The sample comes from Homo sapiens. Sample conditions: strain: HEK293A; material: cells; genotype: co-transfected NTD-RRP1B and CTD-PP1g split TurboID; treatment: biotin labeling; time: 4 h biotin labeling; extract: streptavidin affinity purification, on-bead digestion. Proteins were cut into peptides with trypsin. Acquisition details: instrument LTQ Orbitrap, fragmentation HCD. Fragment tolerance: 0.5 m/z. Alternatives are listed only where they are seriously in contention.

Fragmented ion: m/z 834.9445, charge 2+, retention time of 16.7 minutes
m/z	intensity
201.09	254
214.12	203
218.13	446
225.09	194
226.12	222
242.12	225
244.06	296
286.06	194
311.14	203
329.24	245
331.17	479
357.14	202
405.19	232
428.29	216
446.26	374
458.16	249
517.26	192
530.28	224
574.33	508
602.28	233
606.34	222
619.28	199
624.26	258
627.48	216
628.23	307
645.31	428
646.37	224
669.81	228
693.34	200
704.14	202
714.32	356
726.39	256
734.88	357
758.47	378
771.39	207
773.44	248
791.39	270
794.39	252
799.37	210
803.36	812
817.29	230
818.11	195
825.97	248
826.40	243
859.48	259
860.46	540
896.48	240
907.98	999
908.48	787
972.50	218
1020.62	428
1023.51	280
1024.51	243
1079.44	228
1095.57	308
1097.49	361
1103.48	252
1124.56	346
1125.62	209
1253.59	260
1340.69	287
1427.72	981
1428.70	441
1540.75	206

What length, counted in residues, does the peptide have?
Residue count: 15.

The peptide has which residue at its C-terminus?
K (lysine).

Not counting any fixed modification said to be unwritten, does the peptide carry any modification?
Nope.

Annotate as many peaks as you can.
y13 = 1427.72, y8 = 860.46, y5 = 574.33, y3 = 331.17, y2 = 218.13, y13 iso1 = 1428.70, y6 = 645.31, y4 = 446.26, y13²⁺ = 714.32, y10 = 1124.56, b10 = 1095.57, b6-H2O = 628.23, y12 = 1340.69, y9 = 1023.51, b7-H2O = 791.39, y11 = 1253.59, b13²⁺ = 726.39, y2-NH3 = 201.09, y7 = 773.44, parent-H2O²⁺ = 825.97, b3 = 329.24, b9 = 1024.51, b8 = 896.48, b7²⁺ = 405.19, b12²⁺ = 669.81, b2 = 242.12, y11²⁺ = 627.48, y4-H2O = 428.29, y10 iso1 = 1125.62, y14²⁺ = 771.39, y14 = 1540.75, b3-H2O = 311.14, a2 = 214.12, b2-NH3 = 225.09, a5 = 517.26

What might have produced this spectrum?
KLSSETYSQAKDLAK
Posterior probability: 99%

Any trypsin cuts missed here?
The number of missed sites is 2: after K1 and K11.

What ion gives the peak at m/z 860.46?
m/z 860.46 is assigned as y8, that is, the last 8 residues (SQAKDLAK), charge 1+.